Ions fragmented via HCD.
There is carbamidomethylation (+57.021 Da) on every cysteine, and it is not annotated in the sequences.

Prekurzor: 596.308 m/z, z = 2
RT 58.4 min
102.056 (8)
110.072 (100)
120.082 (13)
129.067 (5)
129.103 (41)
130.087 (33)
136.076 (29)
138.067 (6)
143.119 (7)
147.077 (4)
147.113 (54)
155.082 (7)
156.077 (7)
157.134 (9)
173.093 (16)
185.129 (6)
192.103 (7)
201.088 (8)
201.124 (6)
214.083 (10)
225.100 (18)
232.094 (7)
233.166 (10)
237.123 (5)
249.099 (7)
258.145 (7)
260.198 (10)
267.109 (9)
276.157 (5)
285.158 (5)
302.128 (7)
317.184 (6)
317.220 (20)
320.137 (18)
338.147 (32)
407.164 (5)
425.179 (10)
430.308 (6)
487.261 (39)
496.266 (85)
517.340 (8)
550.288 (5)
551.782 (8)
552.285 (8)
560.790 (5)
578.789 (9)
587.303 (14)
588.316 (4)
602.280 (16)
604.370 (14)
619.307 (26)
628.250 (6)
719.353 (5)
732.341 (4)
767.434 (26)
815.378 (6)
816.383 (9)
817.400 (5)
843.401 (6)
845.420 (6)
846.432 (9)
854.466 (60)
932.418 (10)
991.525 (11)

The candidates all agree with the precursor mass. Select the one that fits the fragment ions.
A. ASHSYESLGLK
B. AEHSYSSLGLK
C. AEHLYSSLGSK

Answer B: AEHSYSSLGLK.

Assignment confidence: confident
Fragment ions: imm(E) at 102.056; imm(H) at 110.072; y1-H2O at 129.103; y1-NH3 at 130.087; imm(Y) at 136.076; y1 at 147.113; a2 at 173.093; b2 at 201.088; int. SL at 201.124; int. HS at 225.100; int. EH-H2O at 249.099; int. SLG at 258.145; y2 at 260.198; int. EH at 267.109; y3 at 317.220; b3-H2O at 320.137; b3 at 338.147; b4 at 425.179; y4 at 430.308; y9-H2O++ at 487.261; y9++ at 496.266; y5 at 517.340; y10-H2O++ at 551.782; y10-H2O++ iso1 at 552.285; y10++ at 560.790; prec-H2O++ at 587.303; y6 at 604.370; y7 at 767.434; y8 at 854.466; b9 at 932.418; y9 at 991.525